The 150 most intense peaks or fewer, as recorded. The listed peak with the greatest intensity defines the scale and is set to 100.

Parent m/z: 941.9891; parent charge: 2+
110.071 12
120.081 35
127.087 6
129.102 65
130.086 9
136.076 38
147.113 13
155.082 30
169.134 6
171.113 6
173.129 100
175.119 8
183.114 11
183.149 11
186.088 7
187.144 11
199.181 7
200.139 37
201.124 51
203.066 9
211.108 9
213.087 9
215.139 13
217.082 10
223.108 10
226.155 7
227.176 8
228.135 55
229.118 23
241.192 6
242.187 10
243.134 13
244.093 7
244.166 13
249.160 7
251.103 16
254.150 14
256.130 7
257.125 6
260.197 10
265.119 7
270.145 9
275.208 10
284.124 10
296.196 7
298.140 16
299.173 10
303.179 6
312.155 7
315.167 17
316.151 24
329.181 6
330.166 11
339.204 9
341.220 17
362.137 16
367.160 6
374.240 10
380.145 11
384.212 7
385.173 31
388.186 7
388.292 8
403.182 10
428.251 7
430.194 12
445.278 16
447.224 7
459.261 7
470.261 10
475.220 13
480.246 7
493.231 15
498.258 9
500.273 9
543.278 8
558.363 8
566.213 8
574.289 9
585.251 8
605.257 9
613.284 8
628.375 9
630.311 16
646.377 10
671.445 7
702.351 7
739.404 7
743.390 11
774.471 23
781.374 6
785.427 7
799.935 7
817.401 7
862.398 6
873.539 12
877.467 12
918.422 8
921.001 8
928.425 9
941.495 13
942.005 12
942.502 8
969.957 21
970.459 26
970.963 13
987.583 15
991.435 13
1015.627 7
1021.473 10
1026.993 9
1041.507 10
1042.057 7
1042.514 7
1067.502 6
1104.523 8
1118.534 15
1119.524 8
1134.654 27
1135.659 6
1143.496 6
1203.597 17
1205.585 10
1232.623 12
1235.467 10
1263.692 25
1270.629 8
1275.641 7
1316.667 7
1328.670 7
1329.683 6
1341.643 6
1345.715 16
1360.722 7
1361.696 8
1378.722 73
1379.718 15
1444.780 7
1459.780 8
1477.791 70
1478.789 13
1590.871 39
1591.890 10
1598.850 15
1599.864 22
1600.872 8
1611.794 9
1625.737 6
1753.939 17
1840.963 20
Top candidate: [Acetyl]-SYLVDEFNVKEELKK - firm
Precursor mass error: -4.6 ppm
Bonds covered: 13 of 14
Order not fixed by the main ion series: none
Peak assignments:
120.081  Imm-F
129.102  y1-H2O
130.086  y1-NH3
136.076  Imm-Y
147.113  y1
265.119  a2
275.208  y2
388.186  b3-H2O
388.292  y3
500.273  int KEEL
646.377  y5
739.404  y12(2+)
774.471  y6
873.539  y7
877.467  y14(2+)
942.005  precursor(2+)
942.502  precursor(2+) M+1
987.583  y8
1134.654  y9
1135.659  y9 M+1
1263.692  y10
1360.722  y11-H2O
1361.696  y11-NH3
1378.722  y11
1379.718  y11 M+1
1459.780  y12-H2O
1477.791  y12
1478.789  y12 M+1
1590.871  y13
1591.890  y13 M+1
1753.939  y14

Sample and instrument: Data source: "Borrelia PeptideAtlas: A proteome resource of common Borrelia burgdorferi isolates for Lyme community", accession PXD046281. Species: Borreliella burgdorferi. Experimental condition: run type: fraction series; strain: B31-5A4; extract: total proteome, high pH reversed-phase fractionation; fraction: fraction 5.